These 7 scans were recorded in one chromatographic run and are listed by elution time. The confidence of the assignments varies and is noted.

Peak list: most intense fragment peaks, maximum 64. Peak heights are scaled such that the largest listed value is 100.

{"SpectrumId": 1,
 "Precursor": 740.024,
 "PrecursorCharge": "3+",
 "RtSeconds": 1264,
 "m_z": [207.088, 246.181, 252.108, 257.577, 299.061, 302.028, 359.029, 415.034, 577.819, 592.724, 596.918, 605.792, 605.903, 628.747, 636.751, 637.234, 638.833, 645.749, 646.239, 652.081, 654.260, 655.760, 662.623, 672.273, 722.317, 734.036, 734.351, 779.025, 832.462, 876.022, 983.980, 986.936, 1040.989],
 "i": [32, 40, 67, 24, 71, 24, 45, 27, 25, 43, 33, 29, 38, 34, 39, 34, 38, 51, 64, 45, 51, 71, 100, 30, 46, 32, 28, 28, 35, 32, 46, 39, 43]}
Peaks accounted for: 246.181: y2 +VK, 832.462: y8, 577.819: y10^2 +H(cam)K, 983.980: y17^2, 1040.989: y18^2 +N, 252.108: b2 +HN, 986.936: b17^2, 734.351: parent-NH3^3
Interpretation: HNSYTC(cam)EATH(cam)KTSTSPIVK, probability 20% or HNSYTC(cam)EATHK(cam)TSTSPIVK, probability 10% or HNSYTC(cam)E(cam)ATHKTSTSPIVK, probability 5% or anything else, probability 65%
The peaks do not settle the modification site.

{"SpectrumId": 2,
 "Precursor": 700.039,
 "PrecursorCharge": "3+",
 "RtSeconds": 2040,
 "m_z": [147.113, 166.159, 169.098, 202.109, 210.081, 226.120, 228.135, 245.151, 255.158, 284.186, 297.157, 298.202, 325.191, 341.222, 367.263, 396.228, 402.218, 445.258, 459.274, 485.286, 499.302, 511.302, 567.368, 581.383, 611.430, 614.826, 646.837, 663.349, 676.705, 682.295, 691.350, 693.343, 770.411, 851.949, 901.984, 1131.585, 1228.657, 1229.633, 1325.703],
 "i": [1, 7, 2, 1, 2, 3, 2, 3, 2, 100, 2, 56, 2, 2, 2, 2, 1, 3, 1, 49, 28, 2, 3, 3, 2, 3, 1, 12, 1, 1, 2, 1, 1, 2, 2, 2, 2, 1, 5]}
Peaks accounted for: 147.113: y1 +K, 1131.585: y9, 1228.657: y10 +P, 614.826: y10^2, 1325.703: y11 +P, 663.349: y11^2, 770.411: y13^2 +TI, 851.949: y14^2 +Y, 169.098: b2 +AP, 297.157: b3 +Q, 396.228: b4 +V
Interpretation: APQVYTIPPPKEQMAKD(cam)K, probability 10% or APQVYTIPPPKE(cam)QMAKDK, probability 10% or APQVYTIPPPKEQM(cam)AKDK, probability 10% or anything else, probability 70%
The peaks do not settle the modification site.

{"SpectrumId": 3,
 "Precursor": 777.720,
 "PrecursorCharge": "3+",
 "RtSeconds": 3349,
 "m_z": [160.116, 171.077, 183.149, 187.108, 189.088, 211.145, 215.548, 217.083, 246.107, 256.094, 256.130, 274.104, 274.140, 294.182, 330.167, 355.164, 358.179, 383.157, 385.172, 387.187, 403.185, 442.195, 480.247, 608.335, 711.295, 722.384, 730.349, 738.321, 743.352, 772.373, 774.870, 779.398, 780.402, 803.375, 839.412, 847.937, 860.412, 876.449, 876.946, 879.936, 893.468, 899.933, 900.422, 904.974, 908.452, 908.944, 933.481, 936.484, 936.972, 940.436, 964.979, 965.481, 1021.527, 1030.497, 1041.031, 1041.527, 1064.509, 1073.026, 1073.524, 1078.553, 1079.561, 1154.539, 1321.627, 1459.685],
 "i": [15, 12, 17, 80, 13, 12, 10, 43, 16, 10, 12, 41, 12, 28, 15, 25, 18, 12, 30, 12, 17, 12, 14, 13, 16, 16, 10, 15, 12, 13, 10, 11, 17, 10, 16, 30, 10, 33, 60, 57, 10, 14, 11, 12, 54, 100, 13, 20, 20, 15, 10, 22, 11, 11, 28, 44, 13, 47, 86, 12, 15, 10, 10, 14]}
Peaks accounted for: no assignments
Interpretation: unidentified

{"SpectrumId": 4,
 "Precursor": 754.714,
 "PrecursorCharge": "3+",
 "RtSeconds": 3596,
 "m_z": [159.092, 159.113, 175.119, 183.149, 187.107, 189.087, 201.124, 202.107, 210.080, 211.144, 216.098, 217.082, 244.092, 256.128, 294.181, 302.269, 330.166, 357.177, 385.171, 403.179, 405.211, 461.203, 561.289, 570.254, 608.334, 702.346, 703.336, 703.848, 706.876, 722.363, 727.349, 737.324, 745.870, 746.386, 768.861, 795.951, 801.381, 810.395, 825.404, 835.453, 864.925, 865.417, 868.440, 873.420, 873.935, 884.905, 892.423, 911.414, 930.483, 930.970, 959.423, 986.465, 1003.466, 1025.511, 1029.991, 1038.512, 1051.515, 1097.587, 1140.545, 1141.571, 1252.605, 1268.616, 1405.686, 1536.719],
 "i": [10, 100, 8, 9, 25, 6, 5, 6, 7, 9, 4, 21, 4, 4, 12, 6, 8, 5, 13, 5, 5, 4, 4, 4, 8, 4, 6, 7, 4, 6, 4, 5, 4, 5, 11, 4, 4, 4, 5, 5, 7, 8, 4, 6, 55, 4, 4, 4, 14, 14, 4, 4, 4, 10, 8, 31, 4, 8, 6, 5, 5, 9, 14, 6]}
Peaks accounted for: 294.181: y2 +FK, 608.334: y5 +GKE, 835.453: y7 +LN, 1268.616: y10 +QDW(kyn), 1405.686: y11 +H, 703.336: y11^2, 1536.719: y12 +M, 768.861: y12^2, 825.404: y13^2 +I, 873.935: y14^2 +P, 930.483: y15^2 +L, 1038.512: y17^2 +SE, 187.107: b2 +SV, 403.179: b4 +SE, 405.211: y3-H2O, 864.925: y14-H2O^2, 865.417: y14-NH3^2, 1029.991: y17-NH3^2, 256.128: b3-H2O, 385.171: b4-H2O, 159.113: a2, 183.149: internal LP-CO, 189.087: internal SE-CO, 211.144: internal LP, 216.098: internal QD-CO, 217.082: internal SE, 244.092: internal QD, 330.166: internal SEL, 159.092: Imm-W
Interpretation: SVSELPIMHQDW(kyn)LNGKEFK, probability 85% or anything else, probability 15%

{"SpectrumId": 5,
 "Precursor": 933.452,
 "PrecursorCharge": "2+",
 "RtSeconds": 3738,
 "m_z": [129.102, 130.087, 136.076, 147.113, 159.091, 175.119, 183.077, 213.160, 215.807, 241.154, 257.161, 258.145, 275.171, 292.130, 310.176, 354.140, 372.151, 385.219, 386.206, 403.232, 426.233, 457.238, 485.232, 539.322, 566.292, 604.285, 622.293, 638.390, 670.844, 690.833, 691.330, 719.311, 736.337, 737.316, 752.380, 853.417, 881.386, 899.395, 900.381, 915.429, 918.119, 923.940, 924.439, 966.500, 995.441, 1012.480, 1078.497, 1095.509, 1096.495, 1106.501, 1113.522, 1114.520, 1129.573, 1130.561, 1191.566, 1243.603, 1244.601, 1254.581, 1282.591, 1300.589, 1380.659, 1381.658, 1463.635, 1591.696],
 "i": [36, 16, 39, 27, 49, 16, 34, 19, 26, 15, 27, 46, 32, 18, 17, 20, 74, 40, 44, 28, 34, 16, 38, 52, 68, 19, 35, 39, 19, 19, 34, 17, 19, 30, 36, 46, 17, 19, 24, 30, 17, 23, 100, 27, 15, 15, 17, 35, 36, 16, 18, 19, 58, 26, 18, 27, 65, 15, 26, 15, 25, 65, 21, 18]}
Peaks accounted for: 147.113: y1 +K, 275.171: y2 +Q, 403.232: y3 +Q, 566.292: y4 +Y, 752.380: y5 +W, 853.417: y6 +T, 966.500: y7 +L, 1129.573: y8 +Y, 1243.603: y9 +N, 1380.659: y10 +H, 690.833: y10^2, 900.381: b8, 1114.520: b10 +LT, 1300.589: b11 +W, 129.102: y1-H2O, 130.087: y1-NH3, 257.161: y2-H2O, 258.145: y2-NH3, 385.219: y3-H2O, 386.206: y3-NH3, 719.311: b7-H2O, 1096.495: b10-H2O, 1282.591: b11-H2O, 924.439: parent-H2O^2, 292.130: internal YQ, 136.076: Imm-Y, 159.091: Imm-W
Interpretation: (carb)-ASGNIHNYLTWYQQK, probability 70% or anything else, probability 30%

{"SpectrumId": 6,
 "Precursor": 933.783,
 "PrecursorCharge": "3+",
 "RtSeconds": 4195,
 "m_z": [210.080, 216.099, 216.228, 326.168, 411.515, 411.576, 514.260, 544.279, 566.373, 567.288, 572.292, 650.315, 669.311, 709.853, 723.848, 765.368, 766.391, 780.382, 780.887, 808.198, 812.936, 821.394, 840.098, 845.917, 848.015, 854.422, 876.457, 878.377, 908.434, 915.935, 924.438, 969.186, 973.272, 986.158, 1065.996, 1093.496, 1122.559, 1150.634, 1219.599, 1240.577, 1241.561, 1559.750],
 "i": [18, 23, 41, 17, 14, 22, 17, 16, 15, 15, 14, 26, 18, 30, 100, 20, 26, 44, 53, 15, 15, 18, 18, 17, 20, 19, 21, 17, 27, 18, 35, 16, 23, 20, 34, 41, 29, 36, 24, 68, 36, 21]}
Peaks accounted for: 821.394: y8, 908.434: y9 +S, 1093.496: y11 +GQ, 1240.577: y12 +F, 216.099: b3 +SGA, 650.315: b12^2, 723.848: b13^2 +F, 1559.750: b14 +I, 780.382: b14^2, 780.887: b14^2 M+1
Interpretation: SGAFGHLFRPDNFIFGQSGAGNNW(kyn)AK, probability 35% or anything else, probability 65%

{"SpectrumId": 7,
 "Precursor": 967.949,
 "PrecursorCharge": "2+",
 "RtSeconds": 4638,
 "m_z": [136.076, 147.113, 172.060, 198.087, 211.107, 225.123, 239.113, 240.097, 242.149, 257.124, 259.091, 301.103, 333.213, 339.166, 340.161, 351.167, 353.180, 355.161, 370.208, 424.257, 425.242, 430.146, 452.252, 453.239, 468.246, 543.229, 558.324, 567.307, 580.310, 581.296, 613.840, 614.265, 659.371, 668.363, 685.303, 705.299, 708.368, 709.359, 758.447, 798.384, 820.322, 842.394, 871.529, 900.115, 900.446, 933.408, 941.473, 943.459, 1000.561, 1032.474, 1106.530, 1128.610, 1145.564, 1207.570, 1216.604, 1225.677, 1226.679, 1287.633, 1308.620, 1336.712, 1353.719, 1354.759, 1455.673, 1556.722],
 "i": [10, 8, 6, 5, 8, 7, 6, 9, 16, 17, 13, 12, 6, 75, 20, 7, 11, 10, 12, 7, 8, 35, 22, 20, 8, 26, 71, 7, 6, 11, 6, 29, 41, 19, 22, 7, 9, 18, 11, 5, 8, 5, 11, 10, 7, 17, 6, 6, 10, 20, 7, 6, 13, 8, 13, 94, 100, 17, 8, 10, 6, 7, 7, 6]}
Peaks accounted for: 147.113: y1 +K, 943.459: y6, 1106.530: y7 +Y, 1207.570: y8 +T, 1308.620: y9 +T, 1455.673: y10 +F, 1556.722: y11 +T, 198.087: b3-H2O, 136.076: Imm-Y
Interpretation: ASGYTFTTYWM(cam)HWVK, probability 25% or ASGYTFTTYWMH(cam)WVK, probability 10% or anything else, probability 65%
The peaks do not settle the modification site.

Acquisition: The sample originates from Mus musculus. Digestion enzyme: trypsin. The measurements used Q Exactive HF as the mass spectrometer and HCD for fragmentation.